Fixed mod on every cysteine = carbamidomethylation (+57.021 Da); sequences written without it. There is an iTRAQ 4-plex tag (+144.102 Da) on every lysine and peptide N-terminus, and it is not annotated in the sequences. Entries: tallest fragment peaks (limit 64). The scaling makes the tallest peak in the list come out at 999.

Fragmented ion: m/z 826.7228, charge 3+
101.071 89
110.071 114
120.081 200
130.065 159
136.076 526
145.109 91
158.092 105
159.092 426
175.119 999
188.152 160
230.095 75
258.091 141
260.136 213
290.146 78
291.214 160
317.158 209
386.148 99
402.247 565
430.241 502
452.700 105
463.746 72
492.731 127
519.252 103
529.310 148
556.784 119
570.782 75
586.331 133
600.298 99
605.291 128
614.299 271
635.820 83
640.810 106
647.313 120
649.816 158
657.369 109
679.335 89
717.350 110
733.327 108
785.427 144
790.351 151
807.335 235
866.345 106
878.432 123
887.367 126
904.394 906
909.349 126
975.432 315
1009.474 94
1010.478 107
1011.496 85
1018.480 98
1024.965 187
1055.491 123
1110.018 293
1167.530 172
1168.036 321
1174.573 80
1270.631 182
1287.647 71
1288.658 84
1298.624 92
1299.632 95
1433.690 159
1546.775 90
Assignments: no ion series assigned
What it could be: unidentified
Observed mass: 2477.147 Da

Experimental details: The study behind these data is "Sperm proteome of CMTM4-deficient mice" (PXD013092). In terms of species, the sample is from Mus musculus. Sample details: material: sperm; itraq mix: Cmtm4 knockout and wild type. The proteins underwent trypsin digestion. Data were collected on Q Exactive.